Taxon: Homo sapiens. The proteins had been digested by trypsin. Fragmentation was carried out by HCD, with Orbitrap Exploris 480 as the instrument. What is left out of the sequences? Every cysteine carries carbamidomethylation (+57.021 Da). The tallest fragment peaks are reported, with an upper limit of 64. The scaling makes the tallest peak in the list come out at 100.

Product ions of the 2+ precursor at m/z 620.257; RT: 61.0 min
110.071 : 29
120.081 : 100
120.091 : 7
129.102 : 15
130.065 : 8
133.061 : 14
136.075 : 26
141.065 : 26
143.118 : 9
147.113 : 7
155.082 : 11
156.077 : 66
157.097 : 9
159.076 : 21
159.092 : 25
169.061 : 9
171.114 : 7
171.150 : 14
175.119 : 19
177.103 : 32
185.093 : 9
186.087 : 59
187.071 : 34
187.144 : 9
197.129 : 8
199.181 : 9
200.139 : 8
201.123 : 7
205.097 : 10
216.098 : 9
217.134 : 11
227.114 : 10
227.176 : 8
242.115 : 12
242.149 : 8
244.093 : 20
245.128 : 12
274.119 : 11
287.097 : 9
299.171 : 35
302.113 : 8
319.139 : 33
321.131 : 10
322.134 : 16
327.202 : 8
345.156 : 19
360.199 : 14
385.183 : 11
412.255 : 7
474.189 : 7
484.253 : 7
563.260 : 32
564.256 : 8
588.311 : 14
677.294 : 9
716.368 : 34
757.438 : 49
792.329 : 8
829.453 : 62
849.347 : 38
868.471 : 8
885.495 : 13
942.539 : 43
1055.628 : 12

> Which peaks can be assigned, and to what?
- 120.081: F immonium
- 156.077: y1+
- 849.347: y7+
- 187.071: b2+
- 319.139: y2+
- 563.260: y4+
- 110.071: H immonium
- 136.075: Y immonium
- 159.076: a2+
- 244.093: b3+
- 216.098: a3+
- 169.061: b2-H2O+
- 287.097: int. GDN
- 792.329: y6+

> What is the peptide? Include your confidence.
ADGFGDNPFYH [99%]

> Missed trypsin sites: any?
Missed cleavages: none.

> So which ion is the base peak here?
You are looking at F immonium at m/z 120.081, which corresponds to the immonium ion of phenylalanine.

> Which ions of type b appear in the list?
b2 and b3.

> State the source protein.
Thialysine N-epsilon-acetyltransferase (SAT2, Q96F10), residues 43 to 53.